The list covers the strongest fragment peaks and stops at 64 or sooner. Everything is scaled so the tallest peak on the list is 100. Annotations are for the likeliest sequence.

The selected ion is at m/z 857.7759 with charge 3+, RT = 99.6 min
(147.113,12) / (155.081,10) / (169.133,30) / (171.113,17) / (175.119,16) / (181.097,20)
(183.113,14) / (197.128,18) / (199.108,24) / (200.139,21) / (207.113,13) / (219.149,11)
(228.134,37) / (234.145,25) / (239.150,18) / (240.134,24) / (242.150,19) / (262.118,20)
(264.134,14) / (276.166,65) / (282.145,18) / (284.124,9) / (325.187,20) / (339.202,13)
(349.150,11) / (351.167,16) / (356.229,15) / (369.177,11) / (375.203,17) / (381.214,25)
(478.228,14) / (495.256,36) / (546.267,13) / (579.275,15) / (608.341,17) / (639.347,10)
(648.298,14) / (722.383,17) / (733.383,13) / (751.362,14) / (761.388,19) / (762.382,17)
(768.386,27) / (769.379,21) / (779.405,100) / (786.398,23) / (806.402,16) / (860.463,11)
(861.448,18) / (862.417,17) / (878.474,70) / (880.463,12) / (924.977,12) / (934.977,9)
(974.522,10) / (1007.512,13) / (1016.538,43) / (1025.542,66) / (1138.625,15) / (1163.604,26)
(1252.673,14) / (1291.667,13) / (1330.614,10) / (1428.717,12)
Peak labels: [(147.113, "y1"), (234.145, "y2"), (381.214, "y3"), (495.256, "y4"), (608.341, "y5"), (722.383, "y6"), (779.405, "y7"), (878.474, "y8"), (1025.542, "y9"), (1138.625, "y10"), (1252.673, "y11"), (356.229, "b3"), (786.398, "b7"), (478.228, "y4-17"), (761.388, "y7-18"), (762.382, "y7-17"), (860.463, "y8-18"), (861.448, "y8-17"), (239.150, "b2-18"), (240.134, "b2-17"), (339.202, "b3-17"), (639.347, "b6-18"), (768.386, "b7-18"), (769.379, "b7-17"), (171.113, "int(PT-28)"), (181.097, "int(PT-18)"), (199.108, "int(PT)"), (200.139, "int(NL-28)"), (228.134, "int(NL)"), (262.118, "int(FN)"), (349.150, "int(SFN)"), (375.203, "int(FNL)"), (648.298, "int(PTTSFN)")]
Top hit: QKVEATEPTTSFNLFVGNLNFSK
Confidence: secure, 99%
Modifications: none | Theoretical neutral mass: 2570.3017 Da | Mass error: +1.6 ppm | Matched intensity: 60% | Bond coverage: 13 of 22 | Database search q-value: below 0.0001 | From protein: Nucleolin (NCL, F6X3K0) | Protein's organism: Equus caballus | Observed mass: 2570.306 Da | Residues whose order the peaks leave open: Q1-V3, E4-E7, P8-F12
Further peaks fit a co-eluting peptide: LQTKDFQLFKDGVAQEPVQVGSPTIEHQFPLGAVTSDTR, 5+, precursor 857.64. Ions: y1 175.119, b2 242.150, y2 276.166, y5 579.275, b6 733.383, y8 806.402, y10 1016.538, y11 1163.604, y12 1291.667, y13 1428.717

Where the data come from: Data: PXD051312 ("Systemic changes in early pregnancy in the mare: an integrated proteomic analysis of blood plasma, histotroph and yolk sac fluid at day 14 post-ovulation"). The sample was sourced from Equus caballus. Proteins were subjected to digestion with trypsin. Fragmentation: HCD.